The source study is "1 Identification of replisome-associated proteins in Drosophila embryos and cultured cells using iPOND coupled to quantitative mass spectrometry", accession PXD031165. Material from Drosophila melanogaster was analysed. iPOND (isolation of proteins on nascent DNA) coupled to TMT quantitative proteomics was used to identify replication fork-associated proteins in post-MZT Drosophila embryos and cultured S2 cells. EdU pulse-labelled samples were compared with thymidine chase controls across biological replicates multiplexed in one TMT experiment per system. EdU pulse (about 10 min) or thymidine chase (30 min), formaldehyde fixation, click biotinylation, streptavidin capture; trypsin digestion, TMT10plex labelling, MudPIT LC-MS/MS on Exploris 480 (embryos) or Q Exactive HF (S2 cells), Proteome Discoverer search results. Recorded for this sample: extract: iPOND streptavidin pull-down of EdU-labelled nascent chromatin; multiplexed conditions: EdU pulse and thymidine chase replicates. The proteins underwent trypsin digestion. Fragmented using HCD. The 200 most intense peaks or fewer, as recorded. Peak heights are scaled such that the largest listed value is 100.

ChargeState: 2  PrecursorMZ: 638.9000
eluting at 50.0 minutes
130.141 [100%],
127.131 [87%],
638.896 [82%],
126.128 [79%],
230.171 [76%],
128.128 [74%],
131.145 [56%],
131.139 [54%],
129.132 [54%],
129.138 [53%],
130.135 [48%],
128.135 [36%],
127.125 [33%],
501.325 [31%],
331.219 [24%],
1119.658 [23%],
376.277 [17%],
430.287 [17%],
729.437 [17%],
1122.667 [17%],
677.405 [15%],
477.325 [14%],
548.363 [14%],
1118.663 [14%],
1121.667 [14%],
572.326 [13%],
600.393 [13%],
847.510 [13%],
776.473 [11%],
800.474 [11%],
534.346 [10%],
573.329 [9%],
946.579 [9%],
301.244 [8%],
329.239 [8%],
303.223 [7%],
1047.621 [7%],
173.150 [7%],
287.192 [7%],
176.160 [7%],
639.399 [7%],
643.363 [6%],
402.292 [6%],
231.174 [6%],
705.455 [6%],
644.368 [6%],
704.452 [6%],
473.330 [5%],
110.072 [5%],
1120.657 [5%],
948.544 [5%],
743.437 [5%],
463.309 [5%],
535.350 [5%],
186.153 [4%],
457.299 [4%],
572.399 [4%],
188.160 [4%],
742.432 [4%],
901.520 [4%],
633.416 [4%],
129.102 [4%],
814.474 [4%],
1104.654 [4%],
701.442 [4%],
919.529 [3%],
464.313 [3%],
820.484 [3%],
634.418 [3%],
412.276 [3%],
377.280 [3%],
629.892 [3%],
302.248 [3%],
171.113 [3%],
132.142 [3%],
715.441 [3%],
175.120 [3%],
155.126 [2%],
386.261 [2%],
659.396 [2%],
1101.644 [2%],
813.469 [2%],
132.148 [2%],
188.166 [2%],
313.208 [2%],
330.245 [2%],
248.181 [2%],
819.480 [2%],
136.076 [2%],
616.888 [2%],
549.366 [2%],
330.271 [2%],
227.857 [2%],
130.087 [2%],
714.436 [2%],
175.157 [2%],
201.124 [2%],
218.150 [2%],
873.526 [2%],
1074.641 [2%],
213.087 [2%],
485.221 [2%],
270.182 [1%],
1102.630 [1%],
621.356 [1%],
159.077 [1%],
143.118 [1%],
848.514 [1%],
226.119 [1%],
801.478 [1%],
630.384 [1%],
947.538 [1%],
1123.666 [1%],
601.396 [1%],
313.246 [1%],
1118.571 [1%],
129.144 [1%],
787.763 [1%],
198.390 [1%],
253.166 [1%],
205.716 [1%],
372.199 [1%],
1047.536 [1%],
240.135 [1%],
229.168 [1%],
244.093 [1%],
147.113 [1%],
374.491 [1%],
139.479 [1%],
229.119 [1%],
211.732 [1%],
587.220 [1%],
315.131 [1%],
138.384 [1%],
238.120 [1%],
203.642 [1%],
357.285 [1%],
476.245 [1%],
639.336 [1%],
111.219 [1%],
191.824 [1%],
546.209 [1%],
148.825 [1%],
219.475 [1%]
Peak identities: reporter ion at 126.128, reporter ion at 127.125, reporter ion at 127.131, reporter ion at 128.128, reporter ion at 128.135, reporter ion at 129.132, reporter ion at 129.138, reporter ion at 129.144, reporter ion at 130.135, reporter ion at 130.141, reporter ion at 131.139, reporter ion at 131.145, reporter ion isotope at 132.142, reporter ion isotope at 132.148, tag ion at 230.171, tag ion isotope at 231.174, int VAV at 270.182, a1 at 303.223, b1 at 331.219, y1 at 376.277, y1 isotope at 377.280, a2 at 402.292, b2-H2O at 412.276, b2 at 430.287, a3 at 473.330, y2 at 477.325, b3 at 501.325, y3 at 548.363, y3 isotope at 549.366, a4 at 572.399, b4 at 600.393, b4 isotope at 601.396, prec-H2O 2+ at 629.892, prec-NH3 2+ at 630.384, prec 2+ at 638.896, prec 2+ isotope at 639.399, y4-H2O at 659.396, y4 at 677.405, a5 at 701.442, b5 at 729.437, y5 at 776.473, b6 at 800.474, b6 isotope at 801.478, y6 at 847.510, y6 isotope at 848.514, a7 at 873.526, b7 at 901.520, y7 at 946.579
Proposed sequence: [TMT6plex]-TVAVEATK[TMT6plex] [near certain, 99%]
Modifications: a TMT 6/10/11-plex tag on the N-terminus and a TMT 6/10/11-plex tag on K8
Precursor error: +4.0 ppm
Intensity explained: 77%
Bond coverage: 7 of 7
Residues the ladder does not order: none